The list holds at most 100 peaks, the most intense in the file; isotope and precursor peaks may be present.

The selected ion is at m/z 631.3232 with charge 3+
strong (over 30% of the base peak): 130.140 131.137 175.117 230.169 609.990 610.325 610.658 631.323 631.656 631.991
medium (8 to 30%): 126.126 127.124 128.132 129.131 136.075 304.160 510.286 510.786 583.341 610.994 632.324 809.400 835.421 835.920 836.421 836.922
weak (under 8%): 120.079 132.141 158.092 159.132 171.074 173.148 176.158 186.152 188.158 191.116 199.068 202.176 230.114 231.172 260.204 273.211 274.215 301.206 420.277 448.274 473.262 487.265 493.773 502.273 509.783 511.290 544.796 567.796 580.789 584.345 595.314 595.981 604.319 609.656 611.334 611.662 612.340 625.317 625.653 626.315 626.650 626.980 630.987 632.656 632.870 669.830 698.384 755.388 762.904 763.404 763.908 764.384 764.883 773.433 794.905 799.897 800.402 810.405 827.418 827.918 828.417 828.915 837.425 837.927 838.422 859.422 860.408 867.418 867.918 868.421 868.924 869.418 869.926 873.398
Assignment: [+229.1629]-AFYM[+15.9949]DTQK[+229.1629]EER
Confidence: 99%
Modified residues: a TMT 6/10/11-plex tag on the N-terminus, oxidation on M4 and a TMT 6/10/11-plex tag on K8
Monoisotopic mass: 1890.9551 Da
Error: -3.9 ppm
Intensity explained: 78%
Neutral mass: 1890.948 Da
Peptide ends: one end was not made by the enzyme
Stretches of unproven order: Y3-M4, T6-E9
Fragment ions:
120.079,immonium F
126.126,reporter ion
127.124,reporter ion
128.132,reporter ion
129.131,reporter ion
130.140,reporter ion
131.137,reporter ion
132.141,reporter ion 13C
136.075,immonium Y
158.092,y1-NH3
175.117,y1
230.169,intact tag
231.172,intact tag 13C
273.211,a1
274.215,a1 13C
301.206,b1
304.160,y2
420.277,a2
448.274,b2
510.286,y6(2+)
510.786,y6(2+) 13C
511.290,y6(2+) 13C2
567.796,y7(2+)
583.341,a3
584.345,a3 13C
609.990,p-CH4SO(3+)
610.325,p-CH4SO(3+) 13C
610.658,p-CH4SO(3+) 13C2
610.994,p-CH4SO(3+) 13C3
625.317,p-H2O(3+)
625.653,p-H2O(3+) 13C
631.323,p(3+)
631.656,p(3+) 13C
631.991,p(3+) 13C2
632.324,p(3+) 13C3
773.433,y4-NH3
794.905,b9(2+)
809.400,b5-CH4SO
810.405,b5-CH4SO 13C
859.422,b10(2+)
873.398,b5

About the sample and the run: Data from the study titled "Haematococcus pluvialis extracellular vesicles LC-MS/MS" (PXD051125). Experimental condition: organism: Haematococcus pluvialis; material: extracellular vesicles from culture medium; treatment: high light (350 µmol/m2/s) and sodium acetate (45 mM) stress; extract: exosome protein extraction kit, tryptic peptides; method: TMT labelling, HPLC fractionation, LC-MS/MS. The protease here was trypsin.